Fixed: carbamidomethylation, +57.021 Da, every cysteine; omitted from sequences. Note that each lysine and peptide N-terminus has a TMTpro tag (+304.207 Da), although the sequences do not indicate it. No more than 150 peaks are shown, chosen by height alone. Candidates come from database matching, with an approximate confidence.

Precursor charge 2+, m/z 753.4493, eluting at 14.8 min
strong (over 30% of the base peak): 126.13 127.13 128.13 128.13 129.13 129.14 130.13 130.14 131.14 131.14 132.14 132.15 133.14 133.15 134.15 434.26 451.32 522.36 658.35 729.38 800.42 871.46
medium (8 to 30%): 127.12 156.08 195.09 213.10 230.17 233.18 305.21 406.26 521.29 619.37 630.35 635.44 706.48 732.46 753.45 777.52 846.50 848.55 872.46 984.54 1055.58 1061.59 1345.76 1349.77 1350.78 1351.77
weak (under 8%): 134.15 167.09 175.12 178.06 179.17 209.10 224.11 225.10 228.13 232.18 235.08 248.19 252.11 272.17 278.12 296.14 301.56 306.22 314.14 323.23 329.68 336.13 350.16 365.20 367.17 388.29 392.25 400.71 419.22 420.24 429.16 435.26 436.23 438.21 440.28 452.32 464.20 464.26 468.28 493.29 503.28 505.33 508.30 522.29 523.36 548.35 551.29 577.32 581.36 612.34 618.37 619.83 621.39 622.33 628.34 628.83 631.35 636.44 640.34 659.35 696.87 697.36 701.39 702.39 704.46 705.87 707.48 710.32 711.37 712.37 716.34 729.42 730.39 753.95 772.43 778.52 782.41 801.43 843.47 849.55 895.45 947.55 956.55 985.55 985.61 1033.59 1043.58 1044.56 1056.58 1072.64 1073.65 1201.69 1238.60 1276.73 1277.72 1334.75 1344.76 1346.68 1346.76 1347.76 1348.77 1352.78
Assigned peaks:
y1 451.32
y2 522.36
y3 635.44
y4 706.48
y5 777.52
y6 848.55
y7 985.61
y8 1072.64
b1 434.26
b2 521.29
b3 658.35
b4 729.38
b4(2+) 365.20
b5 800.42
b5(2+) 400.71
b6 871.46
b6(2+) 436.23
b7 984.54
b8 1055.58
y2-17 505.33
b2-18 503.28
b3-18 640.34
b4-18 711.37
b5-18 782.41
a1 406.26
a2 493.29
a3 630.35
a4 701.39
a5 772.43
a6 843.47
a7 956.55
precursor(2+) 753.45
int. HA 209.10
int. SH 225.10
int. SHA-18 278.12
int. SHA 296.14
int. SHAA 367.17
intact tag 305.21
reporter ion 126.13
reporter ion 127.12
reporter ion 127.13
reporter ion 128.13
reporter ion 128.13
reporter ion 129.13
reporter ion 129.14
reporter ion 130.13
reporter ion 130.14
reporter ion 131.14
reporter ion 131.14
reporter ion 132.14
reporter ion 132.15
reporter ion 133.14
reporter ion 133.15
reporter ion 134.15
reporter ion 134.15
intact tag 13C 306.22
b1 13C 435.26
y1 13C 452.32
b2 13C 522.29
y2 13C 523.36
a3 13C 631.35
y3 13C 636.44
b3 13C 659.35
a4 13C 702.39
y4 13C 707.48
b4 13C 730.39
precursor(2+) 13C 753.95
y5 13C 778.52
b5 13C 801.43
y6 13C 849.55
b6 13C 872.46
b7 13C 985.55
b8 13C 1056.58
y8 13C 1073.65
ID: ESHAAALAK
Confidence: 0.99
Formula: C54[13C]14H114N14[15N]4O19 | Monoisotopic mass: 1504.8859 Da | Mass error: -1.2 ppm | Share of listed intensity explained: 83% | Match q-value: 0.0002 | Residues the ladder does not order: none

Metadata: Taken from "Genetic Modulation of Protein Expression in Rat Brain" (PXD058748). Organism of origin: Rattus norvegicus. Conditions of this sample: material: whole brain. Enzyme used for proteolysis: trypsin. The fragmentation method was HCD, and the measurements were made on Orbitrap Fusion.